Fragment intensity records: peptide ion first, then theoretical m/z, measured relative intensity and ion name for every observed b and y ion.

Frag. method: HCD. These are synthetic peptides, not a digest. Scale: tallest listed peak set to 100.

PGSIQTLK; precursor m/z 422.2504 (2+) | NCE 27
147.11   35% <y1>; 155.08   25% <b2>; 242.11   6% <b3>; 260.20   6% <y2>; 355.20   4% <b4>; 361.24   5% <y3>; 483.26   6% <b5>; 489.30   11% <y4>; 584.30   12% <b6>; 689.42   29% <y6>
697.39   6% <b7>; 746.44   100% <y7>

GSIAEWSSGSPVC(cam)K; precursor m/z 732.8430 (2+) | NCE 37
145.06   4% <b2>; 147.11   7% <y1>; 258.14   31% <b3>; 307.14   100% <y2>; 329.18   11% <b4>; 406.21   8% <y3>; 458.22   3% <b5>; 503.26   92% <y4>; 590.30   12% <y5>; 644.30   2% <b6>
647.32   16% <y6>; 704.33   1% <y13^2>; 731.34   1% <b7>; 734.35   23% <y7>; 818.37   1% <b8>; 821.38   34% <y8>; 962.42   1% <b10>; 1007.46   17% <y9>; 1136.50   7% <y10>; 1207.54   5% <y11>

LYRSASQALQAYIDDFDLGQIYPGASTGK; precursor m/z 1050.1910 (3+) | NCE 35
147.11   3% <y1>; 204.13   6% <y2>; 217.13   1% <b3^2>; 277.15   4% <b2>; 296.17   1% <b5^2>; 305.18   9% <y3>; 392.21   15% <y4>; 403.71   2% <b7^2>; 433.26   3% <b3>; 439.23   6% <b8^2>
463.25   6% <y5>; 495.77   4% <b9^2>; 511.27   1% <y10^2>; 520.27   11% <y6>; 559.80   6% <b10^2>; 591.32   3% <b5>; 595.32   10% <b11^2>; 596.32   2% <y12^2>; 617.33   100% <y7>; 676.85   1% <b12^2>
678.36   3% <b6>; 780.39   32% <y8>; 806.42   7% <b7>; 877.45   16% <b8>; 893.47   8% <y9>; 990.54   14% <b9>; 1021.53   2% <y10>; 1078.55   8% <y11>; 1118.60   11% <b10>; 1189.63   10% <b11>
1191.64   4% <y12>; 1306.66   2% <y13>; 1352.70   7% <b12>; 1453.73   1% <y14>; 1465.78   3% <b13>; 1580.81   2% <b14>; 1695.83   2% <b15>

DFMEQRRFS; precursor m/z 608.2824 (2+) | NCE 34
106.05   11% <y1>; 253.12   4% <y2>; 263.10   23% <b2>; 347.19   23% <y5^2>; 394.14   3% <b3>; 409.22   6% <y3>; 411.71   2% <y6^2>; 477.23   4% <y7^2>; 482.23   15% <b7^2>; 550.77   100% <y8^2>
555.76   4% <b8^2>; 822.42   1% <y6>

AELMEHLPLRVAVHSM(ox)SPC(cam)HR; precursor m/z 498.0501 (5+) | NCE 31
175.12   37% <y1>; 201.09   97% <b2>; 285.13   15% <y4^2>; 312.18   15% <y2>; 314.17   12% <b3>; 328.65   7% <y5^2>; 356.16   6% <b6^2>; 402.17   5% <y6^2>; 445.68   32% <y7^2>; 472.21   10% <y3>
514.21   12% <y8^2>; 522.60   5% <y13^3>; 554.95   84% <y14^3>; 563.75   7% <y9^2>; 569.26   65% <y4>; 592.64   53% <y15^3>; 638.33   75% <y16^3>; 656.29   40% <y5>; 681.34   100% <y17^3>; 725.02   62% <y18^3>
725.69   44% <b19^3>; 803.33   9% <y6>; 831.92   57% <y14^2>; 888.46   10% <y15^2>; 890.36   15% <y7>

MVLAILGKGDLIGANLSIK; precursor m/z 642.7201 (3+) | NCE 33
147.11   16% <y1>; 231.12   83% <b2>; 260.20   9% <y2>; 344.20   30% <b3>; 347.23   16% <y3>; 408.25   2% <y8^2>; 415.24   26% <b4>; 460.31   6% <y4>; 528.32   12% <b5>; 556.33   6% <b11^2>
574.36   9% <y5>; 614.87   11% <y12^2>; 641.38   4% <b13^2>; 643.38   50% <y13^2>; 645.39   10% <y6>; 698.43   6% <b7>; 699.92   43% <y14^2>; 702.41   100% <y7>; 756.46   32% <y15^2>; 791.98   43% <y16^2>
815.50   27% <y8>; 848.52   62% <y17^2>; 898.06   9% <y18^2>; 928.58   12% <y9>; 998.57   15% <b10>; 1043.61   6% <y10>; 1100.63   31% <y11>; 1111.65   12% <b11>; 1228.73   4% <y12>; 1285.75   16% <y13>
1398.83   3% <y14>